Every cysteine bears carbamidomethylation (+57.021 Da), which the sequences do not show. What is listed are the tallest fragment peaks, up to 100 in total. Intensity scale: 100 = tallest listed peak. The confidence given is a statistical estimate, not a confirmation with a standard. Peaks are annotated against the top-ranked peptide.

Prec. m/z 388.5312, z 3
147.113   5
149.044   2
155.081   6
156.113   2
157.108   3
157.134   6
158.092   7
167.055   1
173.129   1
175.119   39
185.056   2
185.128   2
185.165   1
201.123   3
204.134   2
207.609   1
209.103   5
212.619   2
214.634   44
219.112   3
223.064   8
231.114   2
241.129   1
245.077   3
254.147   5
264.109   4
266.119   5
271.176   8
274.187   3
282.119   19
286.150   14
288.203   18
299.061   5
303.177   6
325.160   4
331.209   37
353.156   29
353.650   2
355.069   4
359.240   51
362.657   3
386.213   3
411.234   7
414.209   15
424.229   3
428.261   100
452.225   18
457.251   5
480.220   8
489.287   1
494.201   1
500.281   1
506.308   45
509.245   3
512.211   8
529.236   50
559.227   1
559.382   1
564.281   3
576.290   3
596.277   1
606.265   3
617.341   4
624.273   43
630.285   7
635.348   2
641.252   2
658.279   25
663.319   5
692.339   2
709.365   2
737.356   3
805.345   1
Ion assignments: 175.119 y1, 288.203 y2, 359.240 y3, 506.308 y4, 635.348 y5, 286.150 b2, 414.209 b3, 207.609 b3++, 529.236 b4, 658.279 b5, 805.345 b6, 157.108 y1-H2O, 158.092 y1-NH3, 271.176 y2-NH3, 489.287 y4-NH3, 617.341 y5-H2O, 512.211 b4-NH3, 641.252 b5-NH3, 386.213 a3, 630.285 a5
Candidates:
1) REQDEFAIR, 99%
PTMs: none
Matched intensity: 41%

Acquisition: The biological source of the sample is Caenorhabditis elegans. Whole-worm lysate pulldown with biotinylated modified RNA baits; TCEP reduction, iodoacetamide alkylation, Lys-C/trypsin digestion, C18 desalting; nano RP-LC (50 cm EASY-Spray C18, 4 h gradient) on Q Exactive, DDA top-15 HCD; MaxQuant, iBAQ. Experimental condition: material: whole worm lysate, RNA bait pulldown; time: gravid adult; medium: NGM plates with E. coli HB101. Peptides were generated by digestion with trypsin. Instrument for these spectra: Q Exactive. Multiply charged fragments may be listed at their singly charged m/z, since the data were charge-deconvoluted.